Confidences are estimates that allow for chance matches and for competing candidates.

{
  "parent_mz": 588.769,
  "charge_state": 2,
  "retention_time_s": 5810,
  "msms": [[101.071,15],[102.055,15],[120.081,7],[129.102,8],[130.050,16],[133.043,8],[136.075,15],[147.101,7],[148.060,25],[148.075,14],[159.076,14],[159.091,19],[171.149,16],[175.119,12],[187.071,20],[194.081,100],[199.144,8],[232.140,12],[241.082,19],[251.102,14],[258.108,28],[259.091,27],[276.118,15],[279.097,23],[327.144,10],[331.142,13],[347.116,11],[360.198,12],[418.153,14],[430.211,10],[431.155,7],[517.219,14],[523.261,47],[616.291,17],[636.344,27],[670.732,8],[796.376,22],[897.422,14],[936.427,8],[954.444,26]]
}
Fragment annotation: [(101.071, "Q immonium"), (102.055, "E immonium"), (130.050, "y1-H2O+"), (133.043, "C(cam) immonium"), (148.060, "y1+"), (159.091, "W immonium"), (171.149, "a2+"), (199.144, "b2+"), (258.108, "y2-H2O+"), (259.091, "y2-NH3+"), (276.118, "y2+"), (331.142, "internal C(cam)AV"), (418.153, "internal WC(cam)A"), (616.291, "b5+")]
Proposed peptide: VVWC(cam)AVGEQE [probable, 85%]
Mods: carbamidomethylation on C4
Molecular formula: C51H77N13O17S
Taxon: Homo sapiens
Cleavage: one end was not made by the enzyme
Order not fixed by the main ion series: W3-A5, V6-E8

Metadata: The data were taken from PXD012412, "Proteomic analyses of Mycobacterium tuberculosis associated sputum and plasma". Species listed for the study: Mycobacterium tuberculosis and Homo sapiens. Experimental condition: extract: FASP tryptic digest. Digestion of the proteins employed trypsin. The mass spectrometer used was Q Exactive, with HCD as the fragmentation method.